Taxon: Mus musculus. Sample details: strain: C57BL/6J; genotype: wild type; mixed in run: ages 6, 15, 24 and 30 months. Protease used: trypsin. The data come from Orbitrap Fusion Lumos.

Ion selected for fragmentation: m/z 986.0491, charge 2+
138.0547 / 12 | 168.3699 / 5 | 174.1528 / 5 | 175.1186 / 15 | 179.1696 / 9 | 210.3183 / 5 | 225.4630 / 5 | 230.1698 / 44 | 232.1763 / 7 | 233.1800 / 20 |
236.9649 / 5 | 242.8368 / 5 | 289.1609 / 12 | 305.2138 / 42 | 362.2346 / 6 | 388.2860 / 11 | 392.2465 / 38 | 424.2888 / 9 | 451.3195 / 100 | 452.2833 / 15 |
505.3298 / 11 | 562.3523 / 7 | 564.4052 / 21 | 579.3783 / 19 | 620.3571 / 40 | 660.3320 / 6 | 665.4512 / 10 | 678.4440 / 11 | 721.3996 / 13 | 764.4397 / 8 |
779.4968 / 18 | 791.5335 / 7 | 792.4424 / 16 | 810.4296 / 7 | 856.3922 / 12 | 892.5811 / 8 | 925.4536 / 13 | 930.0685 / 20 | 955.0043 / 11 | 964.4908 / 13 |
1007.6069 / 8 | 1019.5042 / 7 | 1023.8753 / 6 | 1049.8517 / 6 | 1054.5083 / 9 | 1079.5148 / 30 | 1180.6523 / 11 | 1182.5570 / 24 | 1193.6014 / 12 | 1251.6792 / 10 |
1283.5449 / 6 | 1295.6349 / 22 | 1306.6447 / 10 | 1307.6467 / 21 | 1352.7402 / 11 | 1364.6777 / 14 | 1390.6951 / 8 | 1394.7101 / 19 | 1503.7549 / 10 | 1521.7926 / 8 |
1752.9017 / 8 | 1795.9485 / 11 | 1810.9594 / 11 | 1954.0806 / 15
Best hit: (tmtpro)-SLDTAGDDINTIK(tmtpro)
Estimated confidence: firm, 99%
Mods: a TMTpro tag on the N-terminus and a TMTpro tag on K13
Calculated monoisotopic mass: 1970.0817 Da
Mass error: +1.0 ppm
Intensity explained: 41%
Bonds covered: 11 of 12
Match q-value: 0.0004
Observed mass: 1970.084 Da
Stretches of unproven order: G6-D7
Explained peaks: 305.2138 is intact tag; 392.2465 is b1; 451.3195 is y1; 505.3298 is b2; 564.4052 is y2; 620.3571 is b3; 665.4512 is y3; 721.3996 is b4; 779.4968 is y4; 792.4424 is b5; 892.5811 is y5; 964.4908 is b7; 1007.6069 is y6; 1079.5148 is b8; 1306.6447 is b10; 1503.7549 is b12-NH3